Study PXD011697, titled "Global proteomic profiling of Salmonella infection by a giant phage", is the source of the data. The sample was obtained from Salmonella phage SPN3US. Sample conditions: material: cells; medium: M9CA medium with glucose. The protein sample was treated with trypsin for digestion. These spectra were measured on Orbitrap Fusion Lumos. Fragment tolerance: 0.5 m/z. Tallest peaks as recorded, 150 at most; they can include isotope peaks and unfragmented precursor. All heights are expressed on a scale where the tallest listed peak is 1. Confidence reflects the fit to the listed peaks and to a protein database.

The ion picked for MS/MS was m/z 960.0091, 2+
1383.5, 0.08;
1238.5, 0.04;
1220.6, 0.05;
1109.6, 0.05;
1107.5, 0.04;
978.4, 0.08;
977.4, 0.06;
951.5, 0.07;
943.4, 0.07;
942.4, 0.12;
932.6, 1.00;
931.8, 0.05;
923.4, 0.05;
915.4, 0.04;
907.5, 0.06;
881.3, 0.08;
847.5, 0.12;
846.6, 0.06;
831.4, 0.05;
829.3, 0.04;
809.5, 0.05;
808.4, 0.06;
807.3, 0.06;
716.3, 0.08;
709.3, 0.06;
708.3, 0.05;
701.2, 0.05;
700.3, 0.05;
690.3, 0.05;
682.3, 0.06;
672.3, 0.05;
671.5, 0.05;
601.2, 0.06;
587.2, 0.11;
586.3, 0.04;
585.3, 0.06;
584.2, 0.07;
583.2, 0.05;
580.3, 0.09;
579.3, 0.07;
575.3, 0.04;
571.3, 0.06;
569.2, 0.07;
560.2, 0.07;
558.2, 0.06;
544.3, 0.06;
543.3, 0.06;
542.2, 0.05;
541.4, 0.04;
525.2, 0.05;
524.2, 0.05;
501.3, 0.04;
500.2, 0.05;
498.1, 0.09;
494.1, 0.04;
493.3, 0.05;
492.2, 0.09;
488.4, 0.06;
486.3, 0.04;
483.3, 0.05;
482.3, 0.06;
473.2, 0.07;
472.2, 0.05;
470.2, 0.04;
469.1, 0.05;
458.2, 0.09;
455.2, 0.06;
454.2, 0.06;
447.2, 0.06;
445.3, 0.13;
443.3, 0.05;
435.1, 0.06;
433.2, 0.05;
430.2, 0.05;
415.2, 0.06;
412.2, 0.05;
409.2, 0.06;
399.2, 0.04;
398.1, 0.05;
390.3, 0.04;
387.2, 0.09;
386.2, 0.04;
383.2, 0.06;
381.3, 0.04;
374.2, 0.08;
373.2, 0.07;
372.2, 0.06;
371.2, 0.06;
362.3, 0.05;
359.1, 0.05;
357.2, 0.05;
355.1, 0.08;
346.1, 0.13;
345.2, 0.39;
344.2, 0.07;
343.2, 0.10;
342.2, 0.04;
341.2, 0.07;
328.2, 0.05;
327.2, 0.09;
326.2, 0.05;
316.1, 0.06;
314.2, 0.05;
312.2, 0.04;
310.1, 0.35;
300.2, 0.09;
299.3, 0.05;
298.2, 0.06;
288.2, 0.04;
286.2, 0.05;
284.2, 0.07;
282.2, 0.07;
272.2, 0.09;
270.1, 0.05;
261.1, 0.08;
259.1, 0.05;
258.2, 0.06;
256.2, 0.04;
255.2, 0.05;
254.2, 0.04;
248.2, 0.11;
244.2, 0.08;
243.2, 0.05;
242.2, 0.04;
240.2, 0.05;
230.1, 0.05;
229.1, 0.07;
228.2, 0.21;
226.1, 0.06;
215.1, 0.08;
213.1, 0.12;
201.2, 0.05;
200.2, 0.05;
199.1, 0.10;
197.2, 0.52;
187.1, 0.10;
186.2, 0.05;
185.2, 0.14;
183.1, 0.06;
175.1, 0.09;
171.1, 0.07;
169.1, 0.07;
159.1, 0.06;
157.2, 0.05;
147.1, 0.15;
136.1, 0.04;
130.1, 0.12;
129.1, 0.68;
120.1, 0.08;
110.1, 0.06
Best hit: VKDDLQ(deam)ELAVVESFPTK - fairly confident
Modifications: deamidation on Q6
Elemental formula: C86H139N19O30
Calculated monoisotopic mass: 1917.9935 Da
Precursor error: +5.3 ppm
Explained intensity: 23%
Bonds covered: 14 of 16
Measured neutral mass: 1918.004 Da
Residues the ladder does not order: V1-K2, A9-V10
Peak labels: imm(F) at 120.1; y1-H2O at 129.1; y1 at 147.1; b2 at 228.2; y2 at 248.2; b3-NH3 at 326.2; y3-H2O at 327.2; b3 at 343.2; y3 at 345.2; a4 at 430.2; b4 at 458.2; y4 at 492.2; a5 at 543.3; b5 at 571.3; y5 at 579.3; a6 at 672.3; b6-H2O at 682.3; y6-H2O at 690.3; b6 at 700.3; y6 at 708.3; y7 at 807.3; b7 at 829.3; b8 at 942.4; b8 13C at 943.4; y9 at 977.4